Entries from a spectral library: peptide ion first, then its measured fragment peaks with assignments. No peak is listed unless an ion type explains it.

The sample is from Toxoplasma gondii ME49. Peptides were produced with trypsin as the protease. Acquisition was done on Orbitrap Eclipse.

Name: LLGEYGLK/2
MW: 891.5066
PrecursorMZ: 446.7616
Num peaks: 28
84.081 4 imm(K-NH3)
86.096 100 imm(L/I)
102.055 1 imm(E)
129.102 8 y1-H2O
130.086 4 y1-NH3
136.076 7 imm(Y)
143.118 1 LG-CO internal
147.113 10 y1
171.113 2 LG internal
187.071 3 GE internal
199.181 45 a2
221.092 3 YG internal
227.176 5 b2
260.197 6 y2
300.156 2 LGE internal
317.219 14 y3
332.123 1 GEY-H2O internal
334.176 2 YGL internal
350.135 4 GEY internal
407.157 10 GEYG internal
480.282 23 y4
605.328 1 a6
609.325 3 y5
633.325 1 b6
648.336 1 y6-H2O
666.346 70 y6
761.417 1 y7-H2O
779.430 29 y7
Assignment confidence: 0.99